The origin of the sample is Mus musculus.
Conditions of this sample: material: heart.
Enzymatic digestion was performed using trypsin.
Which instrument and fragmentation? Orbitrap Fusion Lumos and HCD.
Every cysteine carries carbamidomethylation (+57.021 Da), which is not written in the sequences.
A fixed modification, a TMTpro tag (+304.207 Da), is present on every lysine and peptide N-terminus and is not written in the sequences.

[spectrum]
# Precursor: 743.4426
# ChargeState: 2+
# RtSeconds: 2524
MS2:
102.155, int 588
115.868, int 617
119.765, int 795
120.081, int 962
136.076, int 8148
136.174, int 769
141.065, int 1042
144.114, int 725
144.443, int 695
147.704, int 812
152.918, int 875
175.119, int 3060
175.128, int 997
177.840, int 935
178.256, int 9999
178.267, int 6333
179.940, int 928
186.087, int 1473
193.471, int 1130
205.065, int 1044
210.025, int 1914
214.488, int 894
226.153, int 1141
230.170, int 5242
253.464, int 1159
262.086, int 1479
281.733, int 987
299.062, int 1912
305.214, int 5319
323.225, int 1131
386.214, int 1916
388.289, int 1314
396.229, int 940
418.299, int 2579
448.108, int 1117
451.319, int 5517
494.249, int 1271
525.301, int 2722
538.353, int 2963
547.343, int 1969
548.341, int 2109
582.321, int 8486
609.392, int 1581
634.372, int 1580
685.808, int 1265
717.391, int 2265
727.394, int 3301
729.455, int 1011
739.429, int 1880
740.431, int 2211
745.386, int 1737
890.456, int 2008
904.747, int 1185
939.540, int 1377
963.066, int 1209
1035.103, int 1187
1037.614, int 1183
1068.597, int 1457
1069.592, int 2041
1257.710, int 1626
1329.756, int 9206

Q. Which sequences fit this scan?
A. IESISNSK
Match confidence: firm, 98%

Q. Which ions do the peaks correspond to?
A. y1 = 451.319 | intact tag = 305.214 | y2 = 538.353 | b1 = 418.299 | b2 = 547.343 | y4 = 739.429 | b3 = 634.372 | y7 = 1068.597 | y6 = 939.540 | b4-H2O = 729.455

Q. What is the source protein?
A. Macrophage scavenger receptor types I and II (Msr1, P30204), residues 129 to 136.

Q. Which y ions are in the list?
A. y1, y2, y4, y6 and y7.

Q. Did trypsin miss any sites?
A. Zero.